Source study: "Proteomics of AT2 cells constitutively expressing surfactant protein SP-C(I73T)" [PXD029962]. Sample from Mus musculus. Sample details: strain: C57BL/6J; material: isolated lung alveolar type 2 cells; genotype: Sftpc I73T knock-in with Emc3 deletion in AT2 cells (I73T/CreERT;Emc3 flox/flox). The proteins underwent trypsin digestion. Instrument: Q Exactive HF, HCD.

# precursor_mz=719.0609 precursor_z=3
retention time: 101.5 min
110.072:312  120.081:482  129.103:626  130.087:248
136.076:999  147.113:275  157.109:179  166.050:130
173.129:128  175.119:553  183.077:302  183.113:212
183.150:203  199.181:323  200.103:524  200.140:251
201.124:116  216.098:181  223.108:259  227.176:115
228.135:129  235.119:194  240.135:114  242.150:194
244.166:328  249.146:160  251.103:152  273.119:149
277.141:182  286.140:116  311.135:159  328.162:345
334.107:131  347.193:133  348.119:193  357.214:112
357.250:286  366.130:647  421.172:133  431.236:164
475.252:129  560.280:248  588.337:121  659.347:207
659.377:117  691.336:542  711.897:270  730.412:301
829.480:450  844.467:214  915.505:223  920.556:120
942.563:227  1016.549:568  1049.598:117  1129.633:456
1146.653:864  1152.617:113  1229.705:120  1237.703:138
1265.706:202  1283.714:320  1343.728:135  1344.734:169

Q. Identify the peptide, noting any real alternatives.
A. AQQVSQGLDVLTAK[+57.0215]VENAAR - good, 90%

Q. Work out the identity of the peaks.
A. y9 (1016.549) | y1 (175.119) | b2 (200.103) | y10 (1129.633) | b3 (328.162) | b2-NH3 (183.077) | y5 (560.280) | y8 (915.505) | y7 (844.467) | y6 (659.347) | y1-H2O (157.109) | y12 iso1 (1344.734) | y4 (431.236) | b3-NH3 (311.135) | SQG internal (273.119) | y12 (1343.728) | GLD internal (286.140)

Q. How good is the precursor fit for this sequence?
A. The mass error is +10.0 ppm, as the calculated m/z is 719.0537.

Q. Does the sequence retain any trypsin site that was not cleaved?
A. The peptide contains none.

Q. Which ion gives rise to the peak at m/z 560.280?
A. The peak at m/z 560.280 is y5: the last 5 residues (ENAAR), charge 1+.